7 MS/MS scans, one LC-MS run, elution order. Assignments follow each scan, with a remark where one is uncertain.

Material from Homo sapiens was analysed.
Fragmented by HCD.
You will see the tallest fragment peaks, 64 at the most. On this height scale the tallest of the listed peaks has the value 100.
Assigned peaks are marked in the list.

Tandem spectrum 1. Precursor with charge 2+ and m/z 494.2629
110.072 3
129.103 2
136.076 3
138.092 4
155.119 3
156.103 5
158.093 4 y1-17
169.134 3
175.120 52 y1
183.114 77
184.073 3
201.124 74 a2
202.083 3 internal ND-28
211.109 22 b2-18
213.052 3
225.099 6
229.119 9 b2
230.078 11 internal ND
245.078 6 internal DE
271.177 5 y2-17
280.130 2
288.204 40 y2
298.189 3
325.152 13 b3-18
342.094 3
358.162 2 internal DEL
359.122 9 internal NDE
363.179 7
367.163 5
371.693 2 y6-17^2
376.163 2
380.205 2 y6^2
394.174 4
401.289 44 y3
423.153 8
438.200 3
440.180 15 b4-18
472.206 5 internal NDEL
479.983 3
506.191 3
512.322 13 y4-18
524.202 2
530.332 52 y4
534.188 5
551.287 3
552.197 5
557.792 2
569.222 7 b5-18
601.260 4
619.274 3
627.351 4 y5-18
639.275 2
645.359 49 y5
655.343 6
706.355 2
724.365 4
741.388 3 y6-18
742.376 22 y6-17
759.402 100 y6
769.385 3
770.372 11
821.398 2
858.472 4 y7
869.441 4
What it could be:
1. EVNDELIR	0.99
Chemical formula: C41H70N12O16
Theoretical neutral mass: 986.5033 Da
Precursor error: +8.1 ppm
Bond coverage: 7 of 7
Neutral mass: 986.511 Da

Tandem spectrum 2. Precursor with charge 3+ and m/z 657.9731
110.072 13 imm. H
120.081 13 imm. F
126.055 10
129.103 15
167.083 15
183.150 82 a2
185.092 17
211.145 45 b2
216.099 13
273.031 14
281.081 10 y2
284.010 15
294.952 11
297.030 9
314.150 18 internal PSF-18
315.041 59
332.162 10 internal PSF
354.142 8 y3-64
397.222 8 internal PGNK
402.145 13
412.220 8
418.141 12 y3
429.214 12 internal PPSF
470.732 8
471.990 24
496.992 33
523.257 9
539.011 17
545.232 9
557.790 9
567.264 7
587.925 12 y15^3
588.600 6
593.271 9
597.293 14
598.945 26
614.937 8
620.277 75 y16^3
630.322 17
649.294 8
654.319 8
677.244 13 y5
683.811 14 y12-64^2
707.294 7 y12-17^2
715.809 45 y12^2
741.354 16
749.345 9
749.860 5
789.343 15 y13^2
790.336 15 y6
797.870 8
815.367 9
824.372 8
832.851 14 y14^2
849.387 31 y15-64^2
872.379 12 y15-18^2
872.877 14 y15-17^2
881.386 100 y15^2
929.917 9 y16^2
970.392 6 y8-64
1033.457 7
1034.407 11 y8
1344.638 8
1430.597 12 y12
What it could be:
1. LPPSFPGNKDELMQHM[+15.9949]D	0.85
2. LPPSFPGNKDELM[+15.9949]QHMD	0.10
Same sequence; the site is what is uncertain.
Chemical formula: C85H130N22O28S2
Theoretical neutral mass: 1970.8866 Da
Precursor error: +5.5 ppm
Bond coverage: 10 of 16
Neutral mass: 1970.897 Da

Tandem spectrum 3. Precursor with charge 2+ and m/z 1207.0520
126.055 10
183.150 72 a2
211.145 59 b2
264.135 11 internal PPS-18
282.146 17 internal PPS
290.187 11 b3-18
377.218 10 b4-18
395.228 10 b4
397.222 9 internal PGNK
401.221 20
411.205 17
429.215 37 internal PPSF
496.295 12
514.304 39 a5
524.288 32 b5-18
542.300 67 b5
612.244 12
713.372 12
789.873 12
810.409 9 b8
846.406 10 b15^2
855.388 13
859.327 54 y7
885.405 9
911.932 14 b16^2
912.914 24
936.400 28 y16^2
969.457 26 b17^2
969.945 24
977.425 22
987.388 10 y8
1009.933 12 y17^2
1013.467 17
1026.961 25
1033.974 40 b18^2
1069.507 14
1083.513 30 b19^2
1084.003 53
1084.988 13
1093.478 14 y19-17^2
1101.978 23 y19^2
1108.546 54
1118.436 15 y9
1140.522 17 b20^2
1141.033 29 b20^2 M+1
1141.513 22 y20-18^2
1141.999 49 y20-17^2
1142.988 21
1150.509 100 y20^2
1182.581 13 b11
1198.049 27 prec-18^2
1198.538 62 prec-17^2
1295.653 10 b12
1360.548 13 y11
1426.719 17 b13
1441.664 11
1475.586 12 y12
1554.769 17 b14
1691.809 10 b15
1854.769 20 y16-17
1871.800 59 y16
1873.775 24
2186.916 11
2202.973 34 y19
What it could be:
1. LPPSFPGNKDELMQHMDEVND	0.99
Chemical formula: C103H157N27O36S2
Theoretical neutral mass: 2412.0726 Da
Precursor error: +7.0 ppm
Bond coverage: 17 of 20
Neutral mass: 2412.089 Da

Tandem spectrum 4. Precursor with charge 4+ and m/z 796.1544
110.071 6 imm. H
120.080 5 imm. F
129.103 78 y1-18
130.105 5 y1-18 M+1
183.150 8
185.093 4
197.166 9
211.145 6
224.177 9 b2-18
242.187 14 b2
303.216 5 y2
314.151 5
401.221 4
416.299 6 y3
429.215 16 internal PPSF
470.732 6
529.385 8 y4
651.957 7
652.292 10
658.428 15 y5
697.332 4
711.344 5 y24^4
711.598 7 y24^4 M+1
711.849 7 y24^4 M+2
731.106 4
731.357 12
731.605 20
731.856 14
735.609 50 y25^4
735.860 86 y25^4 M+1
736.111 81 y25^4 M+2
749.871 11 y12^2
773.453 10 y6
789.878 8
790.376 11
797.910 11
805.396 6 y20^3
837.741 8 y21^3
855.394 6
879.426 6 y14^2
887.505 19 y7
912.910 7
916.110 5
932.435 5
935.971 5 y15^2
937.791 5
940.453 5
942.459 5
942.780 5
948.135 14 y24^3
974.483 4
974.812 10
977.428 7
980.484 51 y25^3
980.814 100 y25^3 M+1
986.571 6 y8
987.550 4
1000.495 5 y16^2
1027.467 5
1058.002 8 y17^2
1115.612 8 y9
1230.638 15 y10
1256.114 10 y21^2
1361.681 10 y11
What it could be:
1. KLPPSFPGNKDELMQHMDEVNDELIRK selected as M+1	0.85
2. KLPPSFPGN[+0.9840]KDELMQHMDEVNDELIRK	0.05
A deamidated peptide is hard to tell from a heavier isotope of the unmodified one.
Chemical formula: C138H222N38O44S2
Theoretical neutral mass: 3179.5744 Da
Bond coverage: 19 of 26
Neutral mass: 3180.588 Da (M+1 peak)

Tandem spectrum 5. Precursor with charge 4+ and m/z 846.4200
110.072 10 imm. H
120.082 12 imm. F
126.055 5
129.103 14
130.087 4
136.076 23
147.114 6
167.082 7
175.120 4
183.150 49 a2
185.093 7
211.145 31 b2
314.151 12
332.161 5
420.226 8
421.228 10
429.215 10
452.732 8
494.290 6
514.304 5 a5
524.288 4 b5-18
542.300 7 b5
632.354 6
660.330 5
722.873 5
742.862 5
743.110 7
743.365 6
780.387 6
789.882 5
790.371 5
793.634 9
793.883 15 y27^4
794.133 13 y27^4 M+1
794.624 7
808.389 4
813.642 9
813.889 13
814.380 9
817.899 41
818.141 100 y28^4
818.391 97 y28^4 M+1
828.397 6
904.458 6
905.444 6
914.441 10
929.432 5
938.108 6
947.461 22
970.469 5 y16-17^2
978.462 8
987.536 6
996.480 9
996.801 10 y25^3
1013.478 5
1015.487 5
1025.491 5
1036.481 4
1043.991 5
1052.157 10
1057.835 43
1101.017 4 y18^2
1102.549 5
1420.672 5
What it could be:
1. LPPSFPGNKDELMQHM[+15.9949]DEVNDELIRKISN	0.35
2. LPPSFPGNKDELM[+15.9949]QHMDEVNDELIRKISN	0.25
Same sequence; the site is what is uncertain.
Neutral mass: 3381.651 Da

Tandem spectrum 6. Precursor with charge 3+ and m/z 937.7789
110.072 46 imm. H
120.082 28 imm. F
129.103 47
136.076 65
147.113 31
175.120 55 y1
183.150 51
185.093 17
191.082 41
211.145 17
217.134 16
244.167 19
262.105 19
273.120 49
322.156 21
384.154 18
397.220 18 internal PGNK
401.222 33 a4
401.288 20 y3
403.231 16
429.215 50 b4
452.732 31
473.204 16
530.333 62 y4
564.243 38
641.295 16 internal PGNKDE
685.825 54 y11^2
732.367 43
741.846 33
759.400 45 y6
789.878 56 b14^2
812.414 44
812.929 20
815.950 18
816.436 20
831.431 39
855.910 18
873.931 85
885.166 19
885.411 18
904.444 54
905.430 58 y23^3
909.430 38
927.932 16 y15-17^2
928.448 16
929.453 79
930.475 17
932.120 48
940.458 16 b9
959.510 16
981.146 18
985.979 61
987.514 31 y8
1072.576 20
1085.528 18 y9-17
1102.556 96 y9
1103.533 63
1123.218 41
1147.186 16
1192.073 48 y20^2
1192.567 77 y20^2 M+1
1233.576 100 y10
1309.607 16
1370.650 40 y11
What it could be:
1. PPSFPGNKDELMQHMDEVNDELIR	0.90
Chemical formula: C120H187N33O41S2
Theoretical neutral mass: 2810.3004 Da
Precursor error: +5.2 ppm
Bond coverage: 11 of 23
Neutral mass: 2810.315 Da

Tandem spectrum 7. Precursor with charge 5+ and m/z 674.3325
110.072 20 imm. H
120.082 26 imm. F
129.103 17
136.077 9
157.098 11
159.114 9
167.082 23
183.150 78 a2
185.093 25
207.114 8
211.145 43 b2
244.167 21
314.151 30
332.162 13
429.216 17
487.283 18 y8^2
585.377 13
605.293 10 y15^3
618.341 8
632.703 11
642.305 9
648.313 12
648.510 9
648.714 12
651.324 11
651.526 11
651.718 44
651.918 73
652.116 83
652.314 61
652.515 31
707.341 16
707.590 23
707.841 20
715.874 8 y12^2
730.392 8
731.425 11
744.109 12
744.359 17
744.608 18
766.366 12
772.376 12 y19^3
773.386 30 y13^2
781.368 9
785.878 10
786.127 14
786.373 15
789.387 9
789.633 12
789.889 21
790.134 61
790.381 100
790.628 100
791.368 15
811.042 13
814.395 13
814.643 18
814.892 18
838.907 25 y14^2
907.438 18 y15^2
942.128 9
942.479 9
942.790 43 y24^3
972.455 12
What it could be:
1. LPPSFPGNKDELMQHMDEVNDELIRKISN[+0.9840]	0.80
2. LPPSFPGNKDELMQHMDEVN[+0.9840]DELIRKISN	0.10
Same sequence; the site is what is uncertain.
Neutral mass: 3366.626 Da